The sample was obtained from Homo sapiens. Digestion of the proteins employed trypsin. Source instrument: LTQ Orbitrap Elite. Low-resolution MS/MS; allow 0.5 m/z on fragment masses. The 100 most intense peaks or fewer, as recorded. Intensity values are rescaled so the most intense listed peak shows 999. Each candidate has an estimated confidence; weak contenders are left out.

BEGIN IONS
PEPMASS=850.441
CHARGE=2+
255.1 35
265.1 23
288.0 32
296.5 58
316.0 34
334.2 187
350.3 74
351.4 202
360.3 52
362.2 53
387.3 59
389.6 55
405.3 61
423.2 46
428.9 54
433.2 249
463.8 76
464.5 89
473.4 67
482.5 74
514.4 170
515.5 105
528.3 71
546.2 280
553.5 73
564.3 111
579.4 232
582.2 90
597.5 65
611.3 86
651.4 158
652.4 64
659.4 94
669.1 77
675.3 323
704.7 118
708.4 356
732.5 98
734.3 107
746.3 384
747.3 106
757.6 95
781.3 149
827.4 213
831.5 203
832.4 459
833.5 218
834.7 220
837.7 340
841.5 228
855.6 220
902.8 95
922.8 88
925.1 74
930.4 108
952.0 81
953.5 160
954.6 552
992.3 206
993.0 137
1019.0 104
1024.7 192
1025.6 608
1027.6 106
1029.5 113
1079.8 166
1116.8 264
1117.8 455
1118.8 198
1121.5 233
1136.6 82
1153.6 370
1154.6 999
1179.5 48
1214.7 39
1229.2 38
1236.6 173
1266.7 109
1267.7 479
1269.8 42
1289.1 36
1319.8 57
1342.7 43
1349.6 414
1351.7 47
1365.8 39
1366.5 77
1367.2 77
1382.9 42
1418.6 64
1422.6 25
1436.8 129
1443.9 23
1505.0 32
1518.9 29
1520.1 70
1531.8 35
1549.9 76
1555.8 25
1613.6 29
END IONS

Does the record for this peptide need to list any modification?
Yes (oxidation on M3 and a SILAC label on K15).

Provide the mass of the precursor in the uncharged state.
By the relation M = (m/z − 1.00728) × 2, M is 1698.867 Da.

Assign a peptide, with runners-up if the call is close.
ADM[+15.9949]VIEAVFEDLSLK[+4.0251] - 99%

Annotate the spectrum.
316.0 b(3)-H2O, 334.2 y(3)-NH3 or b(3), 351.4 y(3), 405.3 a(4), 433.2 b(4), 464.5 y(4), 528.3 b(5)-H2O, 546.2 b(5), 579.4 y(5), 675.3 b(6), 708.4 y(6), 746.3 b(7), 747.3 b(7) isotope, 757.6 y(13)++, 827.4 b(8)-H2O, 841.5 p-H2O++, 954.6 y(8), 1025.6 y(9), 1121.5 b(10), 1136.6 y(10)-H2O, 1154.6 y(10), 1236.6 b(11), 1267.7 y(11), 1349.6 b(12), 1418.6 b(13)-H2O, 1531.8 b(14)-H2O

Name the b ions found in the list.
b4, b5, b6, b7, b10, b11 and b12.

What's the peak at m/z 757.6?
For m/z 757.6, the assignment is y(13)++: the last 13 residues (MVIEAVFEDLSLK), charge 2+.